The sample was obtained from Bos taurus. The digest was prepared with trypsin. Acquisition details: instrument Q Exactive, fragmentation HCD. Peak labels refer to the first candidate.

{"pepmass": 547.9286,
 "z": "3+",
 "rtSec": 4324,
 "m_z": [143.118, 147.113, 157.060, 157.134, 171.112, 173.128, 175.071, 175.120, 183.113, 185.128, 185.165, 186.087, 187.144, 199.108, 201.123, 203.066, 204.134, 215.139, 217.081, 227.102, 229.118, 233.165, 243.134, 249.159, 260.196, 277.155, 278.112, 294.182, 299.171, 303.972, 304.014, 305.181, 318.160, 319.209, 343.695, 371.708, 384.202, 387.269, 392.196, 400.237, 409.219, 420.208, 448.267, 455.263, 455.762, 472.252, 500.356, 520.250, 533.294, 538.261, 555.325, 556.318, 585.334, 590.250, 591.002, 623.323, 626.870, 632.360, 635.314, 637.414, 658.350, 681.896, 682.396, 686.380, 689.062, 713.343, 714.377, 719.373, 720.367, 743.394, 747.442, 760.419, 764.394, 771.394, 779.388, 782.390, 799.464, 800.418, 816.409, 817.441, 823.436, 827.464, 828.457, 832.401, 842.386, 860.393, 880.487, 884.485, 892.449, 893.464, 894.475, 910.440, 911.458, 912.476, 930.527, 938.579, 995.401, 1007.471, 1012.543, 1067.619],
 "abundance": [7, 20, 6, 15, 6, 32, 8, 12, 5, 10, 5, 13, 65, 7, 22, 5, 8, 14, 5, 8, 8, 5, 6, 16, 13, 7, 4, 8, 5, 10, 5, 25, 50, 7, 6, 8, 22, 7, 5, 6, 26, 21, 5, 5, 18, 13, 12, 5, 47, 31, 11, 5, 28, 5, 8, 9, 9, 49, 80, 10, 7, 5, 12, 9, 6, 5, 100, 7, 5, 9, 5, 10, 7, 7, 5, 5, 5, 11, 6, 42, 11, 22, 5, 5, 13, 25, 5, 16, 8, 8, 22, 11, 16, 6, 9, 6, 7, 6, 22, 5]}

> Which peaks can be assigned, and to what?
- 175.120: y1
- 318.160: y5²⁺
- 384.202: b3
- 392.196: y3-NH3
- 409.219: y3
- 520.250: y4-H2O
- 538.261: y4
- 635.314: y5
- 713.343: b6-H2O
- 782.390: y6
- 832.401: a7
- 842.386: b7-H2O
- 860.393: b7
- 1007.471: b8

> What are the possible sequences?
VFHPYSEFPEFSR
Posterior probability: 0.99
Probably co-isolated: SREVLELGQVLDTGK, 3+, precursor 548.64. Ions: y1 147.113, y2 204.134, y3 305.181, y4 420.208, b4 472.252, y5 533.294, b5 585.334, y6 632.360, b6 714.377, y7 760.419, y8 817.441, b7 827.464, b8 884.485, y9 930.527, b9 1012.543